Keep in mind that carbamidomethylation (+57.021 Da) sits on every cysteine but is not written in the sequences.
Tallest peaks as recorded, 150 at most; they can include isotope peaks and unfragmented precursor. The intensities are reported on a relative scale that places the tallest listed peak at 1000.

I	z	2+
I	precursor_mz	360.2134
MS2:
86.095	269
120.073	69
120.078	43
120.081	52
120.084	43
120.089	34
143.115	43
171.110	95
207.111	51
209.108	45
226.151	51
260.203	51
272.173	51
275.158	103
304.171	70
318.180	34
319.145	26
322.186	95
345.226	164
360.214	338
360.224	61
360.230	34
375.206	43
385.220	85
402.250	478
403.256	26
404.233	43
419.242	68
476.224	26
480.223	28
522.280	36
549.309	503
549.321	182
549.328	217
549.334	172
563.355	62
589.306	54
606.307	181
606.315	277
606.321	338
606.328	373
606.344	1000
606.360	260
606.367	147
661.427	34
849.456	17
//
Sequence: LGFGGLR
Chance of being right: 95%
Modifications: none; Calculated mass: 718.4126 Da; Matched intensity: 36%; Protein: Chronophin (PDXP, Q96GD0); Neutral mass: 718.412 Da; Stretches of unproven order: G5-R7
Peak annotations:
- L/I immonium, 86.095
- F immonium, 120.081
- a2, 143.115
- b2, 171.110
- y5(2+), 275.158
- b3, 318.180
- y3, 345.226
- b4, 375.206
- y4-17, 385.220
- y4, 402.250
- y4 isotope, 403.256
- y5, 549.309
- y6-17, 589.306
- y6, 606.328

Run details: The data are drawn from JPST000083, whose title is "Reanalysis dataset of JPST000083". The sample was prepared from Homo sapiens. Sample conditions: strain: 414C2 induced pluripotent stem cell line; material: cells. Enzyme used for proteolysis: trypsin. Spectrometer: TripleTOF 5600.